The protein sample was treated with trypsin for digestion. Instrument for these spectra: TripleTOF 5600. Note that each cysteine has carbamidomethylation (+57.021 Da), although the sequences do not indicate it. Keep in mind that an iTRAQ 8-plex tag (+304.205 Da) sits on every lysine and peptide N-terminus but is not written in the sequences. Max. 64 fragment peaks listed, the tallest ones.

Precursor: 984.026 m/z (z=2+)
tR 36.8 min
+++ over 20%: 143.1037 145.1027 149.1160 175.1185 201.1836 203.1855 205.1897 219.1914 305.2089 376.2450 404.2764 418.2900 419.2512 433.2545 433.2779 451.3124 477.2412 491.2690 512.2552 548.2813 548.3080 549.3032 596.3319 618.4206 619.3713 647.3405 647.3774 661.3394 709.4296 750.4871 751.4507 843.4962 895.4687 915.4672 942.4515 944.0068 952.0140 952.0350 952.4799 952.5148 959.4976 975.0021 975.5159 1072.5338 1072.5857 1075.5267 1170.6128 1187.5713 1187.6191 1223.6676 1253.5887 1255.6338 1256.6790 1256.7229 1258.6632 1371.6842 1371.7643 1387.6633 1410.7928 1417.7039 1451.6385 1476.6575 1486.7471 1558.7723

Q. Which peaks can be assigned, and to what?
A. {"y1": 175.1185, "y5": 647.3405, "y8": 959.4976, "y10": 1187.5713, "y12": 1371.6842, "b1": 433.2779, "b2": 596.3319, "b3": 709.4296, "b5": 895.4687, "b8": 1223.6676, "y8-NH3": 942.4515, "precursor-H2O²⁺": 975.0021, "precursor-NH3²⁺": 975.5159}

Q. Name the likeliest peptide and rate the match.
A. QYLADLQSPEELTR 99%

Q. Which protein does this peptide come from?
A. Tubulin-specific chaperone D (TBCD, A0ABI7WK70), residues 759 to 772.

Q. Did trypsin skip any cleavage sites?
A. Zero missed sites.

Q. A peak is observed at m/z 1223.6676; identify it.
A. That peak, m/z 1223.6676, is b8: the first 8 residues (QYLADLQS), charge 1+.